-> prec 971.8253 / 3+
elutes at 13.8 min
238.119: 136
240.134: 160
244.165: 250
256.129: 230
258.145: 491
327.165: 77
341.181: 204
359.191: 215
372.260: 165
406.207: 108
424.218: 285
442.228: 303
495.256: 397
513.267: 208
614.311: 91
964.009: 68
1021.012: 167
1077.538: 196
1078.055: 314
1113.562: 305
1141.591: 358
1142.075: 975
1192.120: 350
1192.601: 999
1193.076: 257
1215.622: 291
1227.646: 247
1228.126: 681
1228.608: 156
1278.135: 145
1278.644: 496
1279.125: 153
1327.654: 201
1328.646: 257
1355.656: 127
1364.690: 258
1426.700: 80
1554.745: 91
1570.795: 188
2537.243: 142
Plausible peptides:
* SVATTATGANNQQVAQRPSATQTEEKPK (fairly high)
PTMs: none
Molecular formula: C119H201N39O46
Mass error: -1.6 ppm
Intensity explained: 42%
Bond coverage: 9 of 27
Taxon: Sordaria macrospora
Order not shown by the fragments: S1-A3, T5-A6, G8-A9, N10-V14, A15-R17, P18-E25, P27-K28
Fragment annotation: 258.145 -> b3; 1141.591 -> y21^2; 1192.120 -> y22^2; 442.228 -> b5-H2O; 1215.622 -> y11; 1328.646 -> y25^2; 244.165 -> y2; 256.129 -> int(PSA); 359.191 -> b4; 513.267 -> b6-H2O; 341.181 -> b4-H2O; 1077.538 -> y19^2; 1570.795 -> y14; 372.260 -> y3; 240.134 -> b3-H2O; 1278.135 -> y24^2; 2537.243 -> y24-H2O; 238.119 -> int(PSA-H2O); 1355.656 -> y26-NH3^2; 614.311 -> b7-H2O

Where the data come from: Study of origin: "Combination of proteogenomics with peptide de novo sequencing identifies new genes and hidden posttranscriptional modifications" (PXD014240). The biological material was derived from Sordaria macrospora. The sample: strain: R19027 (wild type); genotype: wild type; genome: PRJNA391581; material: mycelium; time: 7 days; medium: BMM liquid medium; method: trypsin digestion, pH 8. The digestion used trypsin.